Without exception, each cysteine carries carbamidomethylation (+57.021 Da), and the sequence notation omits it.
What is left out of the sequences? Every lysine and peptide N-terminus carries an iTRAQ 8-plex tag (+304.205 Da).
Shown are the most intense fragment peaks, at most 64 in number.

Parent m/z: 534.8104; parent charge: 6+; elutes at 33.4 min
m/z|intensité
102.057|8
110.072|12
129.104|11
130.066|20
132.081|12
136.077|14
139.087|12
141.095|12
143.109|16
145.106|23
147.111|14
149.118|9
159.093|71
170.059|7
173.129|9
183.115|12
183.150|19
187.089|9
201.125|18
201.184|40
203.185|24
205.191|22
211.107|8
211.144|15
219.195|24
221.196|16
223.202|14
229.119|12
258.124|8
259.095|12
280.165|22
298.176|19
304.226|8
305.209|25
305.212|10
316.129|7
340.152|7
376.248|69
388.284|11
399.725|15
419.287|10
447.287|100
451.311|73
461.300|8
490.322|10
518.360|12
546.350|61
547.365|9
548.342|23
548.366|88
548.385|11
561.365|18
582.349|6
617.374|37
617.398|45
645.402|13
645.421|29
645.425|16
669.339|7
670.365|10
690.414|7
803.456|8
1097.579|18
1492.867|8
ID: AAVAWEAGKPLSIEEVEVAPPK - 90%
Monoisotopic mass: 3202.8370 Da | Error: -5.7 ppm | Bond coverage: 9 of 21
Fragment annotation:
m/z 159.093: Imm-W
m/z 183.150: int PL-CO
m/z 211.107: int EV-H2O
m/z 211.144: int PL
m/z 229.119: int EV
m/z 258.124: int AW
m/z 280.165: int PLS-H2O
m/z 298.176: int PLS
m/z 305.212: intact tag
m/z 316.129: int WE
m/z 376.248: b(1)
m/z 419.287: a(2)
m/z 447.287: b(2)
m/z 451.311: y(1)
m/z 518.360: a(3)
m/z 546.350: b(3)
m/z 548.366: y(2)
m/z 561.365: int AGK
m/z 617.398: b(4)
m/z 645.425: y(3)
m/z 669.339: int PLSIEE
m/z 803.456: b(5)
m/z 1492.867: b(9)

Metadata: In terms of species, the sample is from Felis catus. Recorded for this sample: time: 7 days post-infection. The digest was prepared with trypsin. Data acquired on TripleTOF 5600.